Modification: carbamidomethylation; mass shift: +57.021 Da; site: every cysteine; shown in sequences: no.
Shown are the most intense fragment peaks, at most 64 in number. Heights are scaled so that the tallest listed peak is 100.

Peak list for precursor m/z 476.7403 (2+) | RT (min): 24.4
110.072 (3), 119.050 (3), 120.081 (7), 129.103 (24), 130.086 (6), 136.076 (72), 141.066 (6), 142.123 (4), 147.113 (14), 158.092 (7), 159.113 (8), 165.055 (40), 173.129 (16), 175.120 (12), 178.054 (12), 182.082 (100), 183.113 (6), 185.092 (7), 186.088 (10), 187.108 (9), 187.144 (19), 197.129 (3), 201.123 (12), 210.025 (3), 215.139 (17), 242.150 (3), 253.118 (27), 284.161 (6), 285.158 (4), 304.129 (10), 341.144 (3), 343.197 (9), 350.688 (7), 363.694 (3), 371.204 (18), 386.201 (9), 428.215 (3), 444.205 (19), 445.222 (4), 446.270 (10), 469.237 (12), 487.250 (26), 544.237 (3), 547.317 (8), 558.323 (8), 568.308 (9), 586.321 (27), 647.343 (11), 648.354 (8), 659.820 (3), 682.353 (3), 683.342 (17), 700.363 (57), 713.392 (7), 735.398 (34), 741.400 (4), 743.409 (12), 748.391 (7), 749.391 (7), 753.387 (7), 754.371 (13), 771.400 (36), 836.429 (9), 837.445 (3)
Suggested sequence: KVDGSVNAY (prob. 99%)
Chemical formula: C41H65N11O15
Precursor mass error: -0.1 ppm
Share of listed intensity explained: 55%
From protein: U4/U6.U5 small nuclear ribonucleoprotein 27 kDa protein (Snrnp27, A6IAY9)
Species: Rattus norvegicus
Neutral mass: 951.466 Da
Specificity: one end was not made by the enzyme
Order not shown by the fragments: K1-D3, G4-S5
Marked peaks:
y1: 182.082
y2: 253.118
b3: 343.197
b5: 487.250
b6: 586.321
b7: 700.363
b7^2: 350.688
b8: 771.400
b8^2: 386.201
b5-18: 469.237
b6-18: 568.308
b7-18: 682.353
b7-17: 683.342
b8-18: 753.387
b8-17: 754.371
a6: 558.323
a8: 743.409
internal-NA-28: 158.092
internal-SV-28: 159.113
internal-NA: 186.088
internal-SV: 187.108
internal-VNA: 285.158
immonium Y: 136.076

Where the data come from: Organism of origin: Rattus norvegicus. Sample details: strain: Sprague-Dawley; material: primary hippocampal neurons; extract: streptavidin pull-down of biotinylated proteins. Proteins were digested with trypsin. Spectra were acquired by HCD fragmentation.